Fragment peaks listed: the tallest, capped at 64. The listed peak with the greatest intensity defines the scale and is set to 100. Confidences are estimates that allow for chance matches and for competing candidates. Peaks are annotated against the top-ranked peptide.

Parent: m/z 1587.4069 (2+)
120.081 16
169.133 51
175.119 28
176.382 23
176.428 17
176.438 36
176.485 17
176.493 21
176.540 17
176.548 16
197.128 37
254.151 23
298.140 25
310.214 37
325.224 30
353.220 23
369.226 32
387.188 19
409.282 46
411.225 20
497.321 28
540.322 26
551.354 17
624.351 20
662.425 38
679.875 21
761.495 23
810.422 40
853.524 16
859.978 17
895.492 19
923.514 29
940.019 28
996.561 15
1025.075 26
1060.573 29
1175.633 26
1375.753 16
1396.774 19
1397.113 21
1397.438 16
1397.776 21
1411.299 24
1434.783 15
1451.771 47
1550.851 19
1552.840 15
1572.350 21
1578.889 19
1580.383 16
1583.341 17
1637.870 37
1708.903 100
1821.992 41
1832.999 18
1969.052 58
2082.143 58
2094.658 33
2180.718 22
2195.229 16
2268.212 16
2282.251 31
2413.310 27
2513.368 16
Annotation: 175.12 -> y1 +R; 624.35 -> y5; 810.42 -> y6 +W; 923.51 -> y7 +I; 1060.57 -> y8 +H; 1451.77 -> y11 +FML; 1550.85 -> y12 +V; 1637.87 -> y13 +S; 1708.90 -> y14 +A; 1821.99 -> y15 +I; 1969.05 -> y16 +F; 2082.14 -> y17 +L; 2195.23 -> y18 +L; 2282.25 -> y19 +S; 2413.31 -> y20 +M; 1411.30 -> y24++; 254.15 -> b3 +VGP; 353.22 -> b4 +V; 662.43 -> b7 +PVL; 761.50 -> b8 +V; 325.22 -> a4; 1578.89 -> precursor-NH3++; 169.13 -> internal PV-CO; 197.13 -> internal PV; 310.21 -> internal PVL; 409.28 -> internal VPVL; 540.32 -> internal PVLVM; 120.08 -> imm. F
Call: VGPVPVLVMSLLFIASVFMLHIWGKYTR
Assignment confidence: very strong, 99%
Modified residues: none
Molecular formula: C154H241N35O33S2
Calculated monoisotopic mass: 3172.7697 Da
Precursor error: +9.3 ppm
Bond coverage: 18 of 27
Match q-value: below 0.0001
From protein: Protein transport protein Sec61 subunit beta (733070, Q2F5L5)
Location: 69-96
Protein's organism: Bombyx mori

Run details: Origin (species): Bombyx mori. Silkworm proteins, HILIC-enriched and trypsin-digested in solution (or gel bands in-gel digested), run on an Ultimate 3000 nano-HPLC with PepMap precolumn and a Q Exactive HF by LC-MS/MS. Experimental condition: extract: HILIC glycopeptide enrichment, trypsin in-solution digest. Protease used: trypsin. Instrument: Q Exactive HF; fragmentation: HCD.